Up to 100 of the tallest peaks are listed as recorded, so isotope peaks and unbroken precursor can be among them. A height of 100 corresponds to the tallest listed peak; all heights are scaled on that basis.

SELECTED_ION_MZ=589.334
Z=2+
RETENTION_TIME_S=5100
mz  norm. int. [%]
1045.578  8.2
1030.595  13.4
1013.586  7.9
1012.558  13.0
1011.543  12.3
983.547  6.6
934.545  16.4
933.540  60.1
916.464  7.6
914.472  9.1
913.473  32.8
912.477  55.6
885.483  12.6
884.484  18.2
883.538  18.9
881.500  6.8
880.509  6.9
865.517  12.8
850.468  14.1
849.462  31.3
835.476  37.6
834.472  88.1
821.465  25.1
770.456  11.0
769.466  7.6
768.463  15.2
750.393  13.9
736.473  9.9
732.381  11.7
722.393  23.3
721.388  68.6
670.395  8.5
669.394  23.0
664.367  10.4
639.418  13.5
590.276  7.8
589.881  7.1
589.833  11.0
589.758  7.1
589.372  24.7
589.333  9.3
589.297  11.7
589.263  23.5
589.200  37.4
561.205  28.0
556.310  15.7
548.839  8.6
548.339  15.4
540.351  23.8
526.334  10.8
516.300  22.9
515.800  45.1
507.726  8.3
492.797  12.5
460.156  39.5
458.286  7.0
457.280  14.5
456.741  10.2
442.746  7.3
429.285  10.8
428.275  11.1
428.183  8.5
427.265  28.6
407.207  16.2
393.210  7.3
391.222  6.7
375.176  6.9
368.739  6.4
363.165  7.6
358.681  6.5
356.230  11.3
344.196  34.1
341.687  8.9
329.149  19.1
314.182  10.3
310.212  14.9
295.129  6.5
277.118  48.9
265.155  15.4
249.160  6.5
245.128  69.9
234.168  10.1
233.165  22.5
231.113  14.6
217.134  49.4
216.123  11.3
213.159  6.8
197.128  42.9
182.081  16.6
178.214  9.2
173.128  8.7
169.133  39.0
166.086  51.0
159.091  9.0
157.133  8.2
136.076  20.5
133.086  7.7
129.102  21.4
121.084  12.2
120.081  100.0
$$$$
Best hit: FPVLGGKAIEF - 99%
PTMs: none
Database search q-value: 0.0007
Residues the ladder does not order: G6-A8
Identified fragments: 166.09 -> y(1); 295.13 -> y(2); 664.37 -> y(6); 721.39 -> y(7); 834.47 -> y(8); 933.54 -> y(9); 1030.60 -> y(10); 515.80 -> y(10)^2; 245.13 -> b(2); 344.20 -> b(3); 457.28 -> b(4); 770.46 -> b(8); 883.54 -> b(9); 277.12 -> y(2)-H2O; 217.13 -> a(2); 429.29 -> a(4); 589.33 -> precursor^2; 169.13 -> internal PV-CO; 197.13 -> internal PV; 213.16 -> internal VL; 310.21 -> internal PVL; 314.18 -> internal GGKA; 356.23 -> internal LGGK; 120.08 -> F immonium; 121.08 -> F immonium M+1; 458.29 -> b(4) M+1; 516.30 -> y(10)^2 M+1; 589.83 -> precursor^2 M+1; 722.39 -> y(7) M+1; 835.48 -> y(8) M+1; 934.55 -> y(9) M+1

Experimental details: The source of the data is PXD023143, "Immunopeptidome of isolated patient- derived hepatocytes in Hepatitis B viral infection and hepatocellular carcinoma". Species of origin: Homo sapiens. Recorded for this sample: extract: HLA-I bound peptides (immunoprecipitation). Keep in mind that nobody digested this sample with a protease before measuring it. Measured on Orbitrap Fusion Lumos (HCD).